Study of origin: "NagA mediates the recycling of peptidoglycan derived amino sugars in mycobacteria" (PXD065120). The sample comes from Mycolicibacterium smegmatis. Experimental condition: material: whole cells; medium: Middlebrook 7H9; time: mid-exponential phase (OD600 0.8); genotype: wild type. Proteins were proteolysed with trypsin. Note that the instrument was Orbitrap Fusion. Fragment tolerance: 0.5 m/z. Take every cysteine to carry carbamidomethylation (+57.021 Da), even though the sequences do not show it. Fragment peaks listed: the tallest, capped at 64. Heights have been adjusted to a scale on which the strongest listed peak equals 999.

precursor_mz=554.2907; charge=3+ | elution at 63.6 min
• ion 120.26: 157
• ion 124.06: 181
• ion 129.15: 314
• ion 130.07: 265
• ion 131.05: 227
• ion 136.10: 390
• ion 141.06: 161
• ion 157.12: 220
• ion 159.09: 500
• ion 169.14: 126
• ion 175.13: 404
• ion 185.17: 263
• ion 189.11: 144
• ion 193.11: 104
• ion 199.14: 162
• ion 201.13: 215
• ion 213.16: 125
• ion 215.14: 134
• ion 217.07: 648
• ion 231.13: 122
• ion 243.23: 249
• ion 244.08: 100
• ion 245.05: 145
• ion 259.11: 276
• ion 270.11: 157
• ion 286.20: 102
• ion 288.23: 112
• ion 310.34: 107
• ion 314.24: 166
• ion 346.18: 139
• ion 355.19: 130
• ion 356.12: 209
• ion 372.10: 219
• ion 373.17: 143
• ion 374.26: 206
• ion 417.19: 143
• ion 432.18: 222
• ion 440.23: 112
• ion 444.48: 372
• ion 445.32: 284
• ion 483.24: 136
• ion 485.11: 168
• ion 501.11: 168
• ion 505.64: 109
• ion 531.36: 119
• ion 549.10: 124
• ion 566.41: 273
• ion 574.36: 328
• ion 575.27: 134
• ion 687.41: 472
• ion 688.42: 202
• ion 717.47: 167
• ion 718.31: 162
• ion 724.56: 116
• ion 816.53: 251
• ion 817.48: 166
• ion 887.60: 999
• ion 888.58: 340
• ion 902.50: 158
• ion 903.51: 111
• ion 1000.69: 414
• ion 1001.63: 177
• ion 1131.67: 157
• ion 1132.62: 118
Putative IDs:
1. ASEELMIAEIEAAKR (99%)
PTMs: none; Theoretical neutral mass: 1659.8502 Da; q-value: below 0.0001; Protein: Chorismate synthase (aroC, A0QWQ9); Residues: 199-213; Precursor neutral mass: 1659.850 Da; Order not fixed by the main ion series: A1-S2, A13-K14
Ions assigned: 887.60 = y8, 159.09 = b2, 687.41 = y6, 1000.69 = y9, 175.13 = y1, 444.48 = y8^2, 888.58 = y8+i, 574.36 = y5, 445.32 = y4, 566.41 = y10^2, 816.53 = y7, 157.12 = y1-H2O, 374.26 = y3, 688.42 = y6+i, 1001.63 = y9+i, 501.11 = y9^2, 817.48 = y7+i, 141.06 = b2-H2O, 1131.67 = y10, 270.11 = b3-H2O, 417.19 = b4, 575.27 = y5+i, 1132.62 = y10+i, 288.23 = b3, 286.20 = y2-NH3